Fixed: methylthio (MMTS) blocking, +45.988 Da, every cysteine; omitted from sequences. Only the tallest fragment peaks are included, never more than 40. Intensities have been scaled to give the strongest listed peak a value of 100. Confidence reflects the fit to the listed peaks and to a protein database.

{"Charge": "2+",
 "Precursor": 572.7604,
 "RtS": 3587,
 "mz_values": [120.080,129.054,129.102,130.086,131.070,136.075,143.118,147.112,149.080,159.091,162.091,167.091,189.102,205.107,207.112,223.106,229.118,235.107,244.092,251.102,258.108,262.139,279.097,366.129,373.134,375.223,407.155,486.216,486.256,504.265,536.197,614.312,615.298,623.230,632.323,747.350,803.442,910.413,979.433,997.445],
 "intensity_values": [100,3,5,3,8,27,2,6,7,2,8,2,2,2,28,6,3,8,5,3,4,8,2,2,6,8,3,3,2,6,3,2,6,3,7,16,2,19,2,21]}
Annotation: [(120.080, "imm. F"), (129.102, "y1-18"), (130.086, "y1-17"), (136.075, "imm. Y"), (147.112, "y1"), (207.112, "a2"), (223.106, "SY-28 internal"), (229.118, "LD internal"), (235.107, "b2"), (244.092, "DQ internal"), (251.102, "SY internal"), (258.108, "QE internal"), (262.139, "y2"), (279.097, "YD internal"), (366.129, "SYD internal"), (373.134, "DQE internal"), (375.223, "y3"), (407.155, "YDQ internal"), (486.216, "DQEL internal"), (486.256, "y4-18"), (504.265, "y4"), (536.197, "YDQE internal"), (614.312, "y5-18"), (615.298, "y5-17"), (632.323, "y5"), (747.350, "y6"), (910.413, "y7"), (979.433, "y8-18"), (997.445, "y8")]
Ranking: {"FSYDQELDK": "very high, 99%"}
Modifications: none | Explained intensity: 89% | Cleavages seen: 8 of 8 | Measured neutral mass: 1143.506 Da

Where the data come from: Sample organism: Marchantia polymorpha. Proteins were digested with trypsin. Note that the data were acquired on Orbitrap Exploris 480 with HCD fragmentation.